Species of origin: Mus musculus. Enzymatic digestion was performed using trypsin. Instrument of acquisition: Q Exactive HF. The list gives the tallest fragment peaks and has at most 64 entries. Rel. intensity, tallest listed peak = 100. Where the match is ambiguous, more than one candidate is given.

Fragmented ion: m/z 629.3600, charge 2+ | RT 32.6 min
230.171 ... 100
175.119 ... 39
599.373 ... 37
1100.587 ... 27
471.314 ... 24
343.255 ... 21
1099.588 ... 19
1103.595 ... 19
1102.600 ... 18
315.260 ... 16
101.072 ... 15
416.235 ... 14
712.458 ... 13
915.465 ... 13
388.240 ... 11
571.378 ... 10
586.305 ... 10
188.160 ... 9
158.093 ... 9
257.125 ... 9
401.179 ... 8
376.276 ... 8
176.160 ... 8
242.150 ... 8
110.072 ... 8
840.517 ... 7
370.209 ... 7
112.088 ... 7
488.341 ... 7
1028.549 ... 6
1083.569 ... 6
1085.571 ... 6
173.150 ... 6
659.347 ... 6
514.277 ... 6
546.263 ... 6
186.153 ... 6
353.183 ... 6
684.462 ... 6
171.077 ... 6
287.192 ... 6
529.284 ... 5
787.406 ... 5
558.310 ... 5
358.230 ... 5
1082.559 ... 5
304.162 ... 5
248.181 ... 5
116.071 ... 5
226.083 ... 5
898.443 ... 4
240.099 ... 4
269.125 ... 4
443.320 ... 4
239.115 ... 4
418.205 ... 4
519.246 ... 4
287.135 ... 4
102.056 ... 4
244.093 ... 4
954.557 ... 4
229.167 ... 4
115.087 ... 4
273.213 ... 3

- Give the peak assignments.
  175.12 is y1 +R, 304.16 is y2 +E, 418.21 is y3 +N, 546.26 is y4 +Q, 659.35 is y5 +L, 787.41 is y6 +Q, 915.47 is y7 +Q, 343.26 is b1 +[TMT6plex]-I, 471.31 is b2 +Q, 599.37 is b3 +Q, 712.46 is b4 +L, 840.52 is b5 +Q, 954.56 is b6 +N, 158.09 is y1-NH3, 287.14 is y2-NH3, 401.18 is y3-NH3, 898.44 is y7-NH3, 315.26 is a1, 443.32 is a2, 571.38 is a3, 684.46 is a4, 370.21 is int. QQL, 101.07 is Q immonium, 102.06 is E immonium, 112.09 is R-NH3 immonium, 230.17 is tag ion

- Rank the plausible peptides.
  [TMT6plex]-IQQLQNER
ID confidence: confident

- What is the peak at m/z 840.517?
  The peak at m/z 840.517 belongs to b5, i.e. the first 5 residues (IQQLQ), charge 1+.

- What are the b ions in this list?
  b1, b2, b3, b4, b5 and b6.

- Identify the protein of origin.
  Required for excision 1-B domain-containing protein (Rex1bd, Q9CYZ6), residues 36 to 43.